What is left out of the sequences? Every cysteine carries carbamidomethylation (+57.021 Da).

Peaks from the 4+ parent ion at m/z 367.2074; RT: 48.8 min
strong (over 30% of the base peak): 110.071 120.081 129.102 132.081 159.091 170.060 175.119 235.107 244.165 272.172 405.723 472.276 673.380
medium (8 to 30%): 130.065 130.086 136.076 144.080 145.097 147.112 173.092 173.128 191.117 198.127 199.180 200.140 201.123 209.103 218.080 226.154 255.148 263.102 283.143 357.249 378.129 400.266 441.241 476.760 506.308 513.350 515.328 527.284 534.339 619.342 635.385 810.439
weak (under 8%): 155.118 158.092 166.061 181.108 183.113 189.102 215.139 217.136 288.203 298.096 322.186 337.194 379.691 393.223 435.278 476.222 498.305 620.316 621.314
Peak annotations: 175.119 y(1) | 272.172 y(2) | 400.266 y(3) | 513.350 y(4) | 673.380 y(5) | 337.194 y(5)^2 | 810.439 y(6) | 405.723 y(6)^2 | 441.241 y(7)^2 | 476.760 y(8)^2 | 527.284 y(9)^2 | 158.092 y(1)-NH3 | 255.148 y(2)-NH3 | 110.071 immonium H | 159.091 immonium W
Potential peptides:
* WLLTAAHCLKPR (confident)
Formula: C67H108N20O15S
Monoisotopic mass: 1464.8024 Da
Mass error: -1.3 ppm
Protein: Kallikrein-11 (KLK11, Q9UBX7)
Position in protein: 88-99
Observed mass: 1464.800 Da
Stretches of unproven order: W1-L3

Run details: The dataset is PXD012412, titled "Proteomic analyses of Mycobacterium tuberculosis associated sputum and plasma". The study's record names Mycobacterium tuberculosis and Homo sapiens. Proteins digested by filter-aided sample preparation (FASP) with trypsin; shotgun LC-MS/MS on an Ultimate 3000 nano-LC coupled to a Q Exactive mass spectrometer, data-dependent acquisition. Experimental condition: extract: FASP tryptic digest. The digest was prepared with trypsin. Acquisition: HCD on Q Exactive.